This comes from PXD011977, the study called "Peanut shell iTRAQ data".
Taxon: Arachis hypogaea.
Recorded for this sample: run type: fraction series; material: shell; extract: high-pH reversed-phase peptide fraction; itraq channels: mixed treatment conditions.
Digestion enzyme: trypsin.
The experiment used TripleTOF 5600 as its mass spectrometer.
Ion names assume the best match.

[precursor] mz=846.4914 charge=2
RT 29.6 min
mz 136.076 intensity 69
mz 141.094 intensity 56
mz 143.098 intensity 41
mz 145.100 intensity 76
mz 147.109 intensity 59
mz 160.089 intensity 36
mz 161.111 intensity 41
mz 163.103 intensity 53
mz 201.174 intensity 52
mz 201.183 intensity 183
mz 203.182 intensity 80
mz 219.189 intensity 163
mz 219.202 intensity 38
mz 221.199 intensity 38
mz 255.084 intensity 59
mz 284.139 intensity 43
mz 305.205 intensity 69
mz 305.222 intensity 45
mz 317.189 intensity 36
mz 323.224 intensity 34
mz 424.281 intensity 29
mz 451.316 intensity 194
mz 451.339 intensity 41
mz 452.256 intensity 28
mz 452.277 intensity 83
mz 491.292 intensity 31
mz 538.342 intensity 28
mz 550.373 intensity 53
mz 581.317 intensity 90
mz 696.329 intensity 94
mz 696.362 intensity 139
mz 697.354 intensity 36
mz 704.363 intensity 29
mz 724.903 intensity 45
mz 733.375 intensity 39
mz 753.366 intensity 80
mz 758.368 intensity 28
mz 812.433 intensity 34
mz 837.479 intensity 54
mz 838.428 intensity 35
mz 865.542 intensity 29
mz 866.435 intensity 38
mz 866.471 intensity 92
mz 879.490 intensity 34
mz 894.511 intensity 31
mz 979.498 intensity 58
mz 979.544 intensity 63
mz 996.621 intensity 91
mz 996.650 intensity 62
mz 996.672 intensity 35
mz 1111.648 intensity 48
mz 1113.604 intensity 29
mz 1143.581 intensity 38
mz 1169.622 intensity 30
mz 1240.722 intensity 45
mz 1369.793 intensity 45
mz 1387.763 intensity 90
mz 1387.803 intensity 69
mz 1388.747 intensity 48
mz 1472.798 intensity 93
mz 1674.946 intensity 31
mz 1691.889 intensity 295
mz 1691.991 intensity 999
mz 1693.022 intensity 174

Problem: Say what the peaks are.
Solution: 1691.99 [parent], 451.32 [y1], 696.36 [b3], 866.47 [b5], 581.32 [b2], 452.28 [b1], 753.37 [b4], 136.08 [imm Y], 979.54 [b6], 996.65 [y6], 837.48 [parent-H2O++], 1111.65 [y7], 1240.72 [y8], 424.28 [a1]

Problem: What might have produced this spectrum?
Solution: (itraq8)-FEN(deam)GILYVK(itraq8)
Probability: 99%